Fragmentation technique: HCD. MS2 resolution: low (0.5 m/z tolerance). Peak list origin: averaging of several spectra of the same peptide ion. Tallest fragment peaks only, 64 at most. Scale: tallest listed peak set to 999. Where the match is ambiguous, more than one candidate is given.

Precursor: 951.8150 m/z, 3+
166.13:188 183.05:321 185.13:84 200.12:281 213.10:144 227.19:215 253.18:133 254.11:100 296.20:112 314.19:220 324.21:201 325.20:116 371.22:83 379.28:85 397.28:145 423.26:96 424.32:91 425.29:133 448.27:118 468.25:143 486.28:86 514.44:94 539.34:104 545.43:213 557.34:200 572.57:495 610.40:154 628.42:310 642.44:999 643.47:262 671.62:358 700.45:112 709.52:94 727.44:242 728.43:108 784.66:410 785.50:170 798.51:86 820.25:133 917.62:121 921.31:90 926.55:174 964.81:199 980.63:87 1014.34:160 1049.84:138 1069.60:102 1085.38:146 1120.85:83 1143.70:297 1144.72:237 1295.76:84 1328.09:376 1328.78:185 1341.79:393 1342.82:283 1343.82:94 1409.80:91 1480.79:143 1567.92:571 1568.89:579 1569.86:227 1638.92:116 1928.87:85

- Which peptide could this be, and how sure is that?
  AQPDTTAAAVSTTAPEPTPEFKPPPGFK
How sure: 99%

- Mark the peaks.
  448.27 -> y4, 545.43 -> y5 +P, 642.44 -> y6 +P, 917.62 -> y8 +FK, 1143.70 -> y10 +PE, 572.57 -> y10^2, 1341.79 -> y12 +PT, 671.62 -> y12^2, 1567.92 -> y14 +PE, 784.66 -> y14^2, 1638.92 -> y15 +A, 820.25 -> y15^2, 921.31 -> y17^2 +TT, 964.81 -> y18^2 +S, 1014.34 -> y19^2 +V, 1049.84 -> y20^2 +A, 700.45 -> y20^3, 1085.38 -> y21^2 +A, 1120.85 -> y22^2 +A, 1328.09 -> y26^2, 200.12 -> b2 +AQ, 926.55 -> b10, 183.05 -> b2-NH3, 643.47 -> y6 M+1, 1144.72 -> y10 M+1, 1342.82 -> y12 M+1, 1568.89 -> y14 M+1